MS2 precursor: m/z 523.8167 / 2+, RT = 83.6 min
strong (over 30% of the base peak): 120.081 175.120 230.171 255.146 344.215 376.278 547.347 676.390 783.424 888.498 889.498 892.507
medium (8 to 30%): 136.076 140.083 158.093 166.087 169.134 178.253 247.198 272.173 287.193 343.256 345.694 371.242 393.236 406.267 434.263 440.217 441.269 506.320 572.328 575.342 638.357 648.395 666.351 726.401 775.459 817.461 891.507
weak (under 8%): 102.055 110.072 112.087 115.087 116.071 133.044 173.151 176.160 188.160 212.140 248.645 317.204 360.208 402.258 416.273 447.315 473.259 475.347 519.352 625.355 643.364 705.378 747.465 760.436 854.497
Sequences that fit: {"[TMT6plex]-GFLEVPR": 0.99}
Calculated mass: 1045.6123 Da
Mass error: +6.2 ppm
Explained intensity: 46%
Bonds covered: 6 of 6
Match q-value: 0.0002
Protein: MFS transporter (Dhaf_4648, B8FXP6)
Protein positions: 49-55
Neutral mass: 1045.619 Da
Residues the ladder does not order: none
Identified fragments: [(102.055, "imm. E"), (112.087, "imm. R-17"), (120.081, "imm. F"), (158.093, "y1-17"), (175.120, "y1"), (230.171, "tag ion"), (255.146, "y2-17"), (272.173, "y2"), (287.193, "b1"), (371.242, "y3"), (406.267, "a2"), (434.263, "b2"), (519.352, "a3"), (547.347, "b3"), (648.395, "a4"), (676.390, "b4"), (747.465, "a5"), (760.436, "y6"), (775.459, "b5"), (854.497, "b6-18")]

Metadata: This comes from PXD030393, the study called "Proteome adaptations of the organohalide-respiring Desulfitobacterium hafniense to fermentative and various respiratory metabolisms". Taxon: Desulfitobacterium hafniense DCB-2. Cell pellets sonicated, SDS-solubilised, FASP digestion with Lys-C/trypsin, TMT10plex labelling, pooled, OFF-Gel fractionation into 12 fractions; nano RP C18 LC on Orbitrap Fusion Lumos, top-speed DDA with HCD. Peptides were generated by digestion with trypsin. MS instrument: Orbitrap Fusion Lumos | fragmentation: HCD.